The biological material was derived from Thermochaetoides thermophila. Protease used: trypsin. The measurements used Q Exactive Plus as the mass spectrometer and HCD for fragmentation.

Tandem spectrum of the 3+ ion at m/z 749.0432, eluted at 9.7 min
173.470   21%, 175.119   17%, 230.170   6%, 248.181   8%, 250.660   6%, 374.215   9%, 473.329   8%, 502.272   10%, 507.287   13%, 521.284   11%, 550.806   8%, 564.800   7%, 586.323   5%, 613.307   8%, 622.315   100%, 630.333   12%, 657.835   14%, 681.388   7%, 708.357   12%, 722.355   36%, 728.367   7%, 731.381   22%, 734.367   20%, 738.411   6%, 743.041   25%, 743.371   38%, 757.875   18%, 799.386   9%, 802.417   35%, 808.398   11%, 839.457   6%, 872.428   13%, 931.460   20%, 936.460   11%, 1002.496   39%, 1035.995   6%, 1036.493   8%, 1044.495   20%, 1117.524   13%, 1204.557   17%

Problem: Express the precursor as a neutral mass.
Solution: Computed: 2244.108 Da. Method: (m/z − 1.00728) × 3.

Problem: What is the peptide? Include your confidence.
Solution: [+229.1629]-NRPTGTGQSDAEATQQAQR, probability 99%

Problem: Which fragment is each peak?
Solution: [(622.32, "b10^2"), (1002.50, "y9"), (743.37, "precursor-17^3"), (722.36, "b12^2"), (802.42, "y7"), (743.04, "precursor-18^3"), (731.38, "y6"), (931.46, "y8"), (757.88, "b13^2"), (1204.56, "y11"), (175.12, "y1"), (657.84, "b11^2"), (1117.52, "y10"), (872.43, "b15^2"), (630.33, "y5"), (521.28, "b8^2"), (936.46, "b16^2"), (808.40, "b14^2"), (502.27, "y4"), (374.22, "y3"), (799.39, "b14-18^2"), (1036.49, "b18^2 M+1"), (613.31, "y5-17"), (681.39, "b4-17"), (564.80, "b9^2"), (230.17, "tag ion"), (839.46, "b6-17"), (1036.00, "b18^2"), (250.66, "b2^2"), (738.41, "b5-17")]

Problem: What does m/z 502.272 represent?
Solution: m/z 502.272 is identified as y4, representing the last 4 residues (QAQR), charge 1+.

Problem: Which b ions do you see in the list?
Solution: b2, b8, b9, b10, b11, b12, b13, b14, b15, b16 and b18.

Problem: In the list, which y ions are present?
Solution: y1, y3, y4, y5, y6, y7, y8, y9, y10 and y11.

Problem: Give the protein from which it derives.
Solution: E3 ubiquitin-protein ligase RSP5 (RSP5, G0S9J5, Chaetomium thermophilum), residues 276 to 294.